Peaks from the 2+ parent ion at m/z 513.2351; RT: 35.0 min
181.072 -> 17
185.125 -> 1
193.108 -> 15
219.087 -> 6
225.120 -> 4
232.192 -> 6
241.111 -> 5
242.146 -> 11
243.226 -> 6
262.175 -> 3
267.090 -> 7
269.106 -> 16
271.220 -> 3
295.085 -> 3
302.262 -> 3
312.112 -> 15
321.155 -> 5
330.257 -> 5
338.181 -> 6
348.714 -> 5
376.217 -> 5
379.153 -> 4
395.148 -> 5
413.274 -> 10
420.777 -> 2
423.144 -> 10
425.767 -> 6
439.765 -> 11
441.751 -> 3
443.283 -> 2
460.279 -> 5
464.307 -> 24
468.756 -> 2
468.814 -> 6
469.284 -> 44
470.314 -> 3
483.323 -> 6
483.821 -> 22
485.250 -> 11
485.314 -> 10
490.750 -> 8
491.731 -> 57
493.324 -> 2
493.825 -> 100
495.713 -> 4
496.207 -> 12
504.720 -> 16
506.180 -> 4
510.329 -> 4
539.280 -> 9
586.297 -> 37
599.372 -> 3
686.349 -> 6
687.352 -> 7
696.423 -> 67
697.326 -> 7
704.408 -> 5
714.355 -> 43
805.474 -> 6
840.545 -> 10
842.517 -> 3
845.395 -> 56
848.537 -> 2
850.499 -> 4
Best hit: [+43.0058]-HMQTFYR
Confidence: confident
Calculated monoisotopic mass: 1024.4549 Da
From protein: Lariat debranching enzyme (DBR1, Q9UK59)
Protein's organism: Homo sapiens
Neutral mass: 1024.456 Da
Stretches of unproven order: Y6-R7
Ions assigned: 181.072 b1; 312.112 b2; 321.155 y2-NH3; 338.181 y2; 423.144 b3-NH3; 485.250 y3; 504.720 p-NH3++; 586.297 y4; 697.326 y5-NH3; 714.355 y5; 845.395 y6

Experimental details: This sample is of Homo sapiens origin. Sample conditions: strain: BT-474; material: cultured breast cancer cells; extract: full proteome, hydrophilic strong anion exchange fractionation; fraction: 3. Digestion was done with trypsin. These are HCD spectra.